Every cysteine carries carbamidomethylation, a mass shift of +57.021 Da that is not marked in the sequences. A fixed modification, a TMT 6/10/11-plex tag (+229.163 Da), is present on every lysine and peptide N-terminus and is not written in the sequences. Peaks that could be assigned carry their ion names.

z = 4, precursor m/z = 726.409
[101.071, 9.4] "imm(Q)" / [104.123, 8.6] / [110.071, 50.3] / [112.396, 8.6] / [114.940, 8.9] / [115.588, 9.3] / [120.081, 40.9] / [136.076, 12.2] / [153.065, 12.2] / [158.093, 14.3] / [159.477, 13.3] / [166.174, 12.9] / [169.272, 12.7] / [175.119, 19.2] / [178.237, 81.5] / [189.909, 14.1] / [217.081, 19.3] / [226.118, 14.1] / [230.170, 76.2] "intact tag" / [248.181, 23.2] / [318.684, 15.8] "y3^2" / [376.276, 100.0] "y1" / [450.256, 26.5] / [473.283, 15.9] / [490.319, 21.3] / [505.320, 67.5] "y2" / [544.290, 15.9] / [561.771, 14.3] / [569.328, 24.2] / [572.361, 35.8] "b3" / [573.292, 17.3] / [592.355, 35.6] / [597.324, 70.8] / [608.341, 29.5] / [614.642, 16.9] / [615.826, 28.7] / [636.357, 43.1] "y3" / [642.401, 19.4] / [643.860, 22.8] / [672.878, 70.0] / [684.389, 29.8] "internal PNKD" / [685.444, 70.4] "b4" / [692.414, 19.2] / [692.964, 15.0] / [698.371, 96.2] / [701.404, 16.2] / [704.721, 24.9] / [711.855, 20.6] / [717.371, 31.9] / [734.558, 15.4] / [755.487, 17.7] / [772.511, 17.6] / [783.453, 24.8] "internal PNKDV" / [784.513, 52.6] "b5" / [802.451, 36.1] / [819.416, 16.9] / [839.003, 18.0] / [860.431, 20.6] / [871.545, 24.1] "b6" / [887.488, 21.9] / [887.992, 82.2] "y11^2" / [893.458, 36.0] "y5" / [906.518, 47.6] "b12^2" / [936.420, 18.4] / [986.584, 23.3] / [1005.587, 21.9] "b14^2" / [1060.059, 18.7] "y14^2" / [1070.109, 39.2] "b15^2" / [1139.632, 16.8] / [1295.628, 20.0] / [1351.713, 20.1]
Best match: LQTLVSEQPNKDVVEQMEK
Estimated probability: 0.99
Close rivals: nothing close
Molecular formula: C118[13C]12H219N28[15N]3O40S; Cleavages seen: 11 of 18; Protein: Ribosome receptor lysine/proline rich domain-containing protein (KTN1, A0ABI7YLP5); Residues: 717-735; Neutral mass: 2901.607 Da; Order not shown by the fragments: L1-T3, E7-Q8, P9-D12

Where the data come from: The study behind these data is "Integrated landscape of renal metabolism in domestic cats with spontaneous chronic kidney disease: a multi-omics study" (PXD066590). Sample species: Felis catus. Sample conditions: material: kidney medulla. Digest: trypsin. Instrument: Orbitrap Fusion Lumos.